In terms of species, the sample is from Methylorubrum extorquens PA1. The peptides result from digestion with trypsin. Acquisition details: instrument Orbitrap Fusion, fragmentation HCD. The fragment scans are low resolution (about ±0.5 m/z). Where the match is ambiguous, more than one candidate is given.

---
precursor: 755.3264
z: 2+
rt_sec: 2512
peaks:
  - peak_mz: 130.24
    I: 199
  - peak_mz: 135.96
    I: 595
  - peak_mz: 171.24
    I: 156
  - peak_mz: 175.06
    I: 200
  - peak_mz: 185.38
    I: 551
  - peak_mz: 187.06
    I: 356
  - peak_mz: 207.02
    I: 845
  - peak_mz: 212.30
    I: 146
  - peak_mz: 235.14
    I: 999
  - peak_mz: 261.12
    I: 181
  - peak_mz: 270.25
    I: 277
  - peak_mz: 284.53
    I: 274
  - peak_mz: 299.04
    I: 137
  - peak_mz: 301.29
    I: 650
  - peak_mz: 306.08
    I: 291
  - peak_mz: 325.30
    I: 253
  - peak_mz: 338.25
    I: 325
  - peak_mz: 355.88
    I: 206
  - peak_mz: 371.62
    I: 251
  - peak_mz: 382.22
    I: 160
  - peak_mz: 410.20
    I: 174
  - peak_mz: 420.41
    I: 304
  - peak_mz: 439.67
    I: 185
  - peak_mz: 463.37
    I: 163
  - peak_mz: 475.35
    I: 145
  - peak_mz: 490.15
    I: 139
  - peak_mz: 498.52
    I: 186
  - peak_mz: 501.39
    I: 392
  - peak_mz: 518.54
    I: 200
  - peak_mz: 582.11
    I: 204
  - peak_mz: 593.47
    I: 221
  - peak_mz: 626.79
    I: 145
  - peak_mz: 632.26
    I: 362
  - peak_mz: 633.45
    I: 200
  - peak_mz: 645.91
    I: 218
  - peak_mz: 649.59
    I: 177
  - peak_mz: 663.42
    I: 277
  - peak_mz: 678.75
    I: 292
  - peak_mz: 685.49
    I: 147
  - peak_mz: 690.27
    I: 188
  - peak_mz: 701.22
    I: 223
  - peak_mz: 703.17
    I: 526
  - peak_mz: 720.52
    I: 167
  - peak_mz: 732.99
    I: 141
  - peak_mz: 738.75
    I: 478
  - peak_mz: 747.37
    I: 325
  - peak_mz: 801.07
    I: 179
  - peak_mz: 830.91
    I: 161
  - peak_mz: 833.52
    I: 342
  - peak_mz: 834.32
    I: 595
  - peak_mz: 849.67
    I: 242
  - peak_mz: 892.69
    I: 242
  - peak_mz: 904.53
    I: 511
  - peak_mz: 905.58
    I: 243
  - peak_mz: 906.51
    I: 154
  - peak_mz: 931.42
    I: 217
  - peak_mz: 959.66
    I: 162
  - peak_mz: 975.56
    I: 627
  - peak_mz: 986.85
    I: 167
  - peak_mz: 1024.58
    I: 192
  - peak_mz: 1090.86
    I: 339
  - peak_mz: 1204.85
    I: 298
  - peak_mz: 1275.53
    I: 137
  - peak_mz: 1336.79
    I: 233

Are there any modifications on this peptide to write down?
No, none to report.

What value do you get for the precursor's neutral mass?
The calculation (m/z − 1.00728) × 2 returns 1508.638 Da.

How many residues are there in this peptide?
Peptide length = 13 residues.

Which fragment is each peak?
175.06 y1 +R
338.25 y2 +Y
501.39 y3 +Y
632.26 y4 +M
833.52 y6 +NS
904.53 y7 +A
975.56 y8 +A
1090.86 y9 +D
1204.85 y10 +N
1275.53 y11 +A
235.14 b2 +YA
306.08 b3 +A
420.41 b4 +N
207.02 a2
905.58 y7 isotope

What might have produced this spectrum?
YAANDAANSMYYR
Confidence: 99%

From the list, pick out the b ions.
b2, b3 and b4.

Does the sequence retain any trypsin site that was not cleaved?
No missed sites.